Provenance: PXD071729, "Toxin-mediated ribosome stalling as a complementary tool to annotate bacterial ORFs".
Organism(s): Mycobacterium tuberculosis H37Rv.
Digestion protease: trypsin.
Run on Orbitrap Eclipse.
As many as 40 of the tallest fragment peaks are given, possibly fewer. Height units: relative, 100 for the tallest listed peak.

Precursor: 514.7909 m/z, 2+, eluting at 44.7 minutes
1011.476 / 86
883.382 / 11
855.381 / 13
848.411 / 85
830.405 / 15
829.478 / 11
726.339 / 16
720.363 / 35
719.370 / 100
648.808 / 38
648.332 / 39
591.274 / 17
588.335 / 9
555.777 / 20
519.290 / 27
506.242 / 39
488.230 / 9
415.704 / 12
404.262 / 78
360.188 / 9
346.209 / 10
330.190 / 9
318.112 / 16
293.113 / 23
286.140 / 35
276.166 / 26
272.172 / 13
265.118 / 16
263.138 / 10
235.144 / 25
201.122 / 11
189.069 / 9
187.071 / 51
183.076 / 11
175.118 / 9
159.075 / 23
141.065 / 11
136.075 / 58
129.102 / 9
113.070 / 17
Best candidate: AQQLEIAAGK
Match confidence: strong, 90%
Other possibilities: -
Monoisotopic mass: 1027.5662 Da
Bond coverage: 3 of 9
Protein: Phthiocerol dimycocerosate exporter MmpL7 (mmpL7, P9WJU7)
Protein positions: 724-733
Residues the ladder does not order: A1-Q2, Q3-L4, E5-I6, A7-K10
Assignments:
| m/z | ion |
|---|---|
| 129.102 | y(1)-H2O |
| 183.076 | b(2)-NH3 |
| 346.209 | y(4) |
| 588.335 | y(6) |
| 829.478 | y(8) |
Another precursor seems to contribute: GGMGEVYEAEDTRK (3+), giving y(3) 404.262, y(4) 519.290, y(5) 648.332, y(6) 719.370, y(7) 848.411, y(8) 1011.476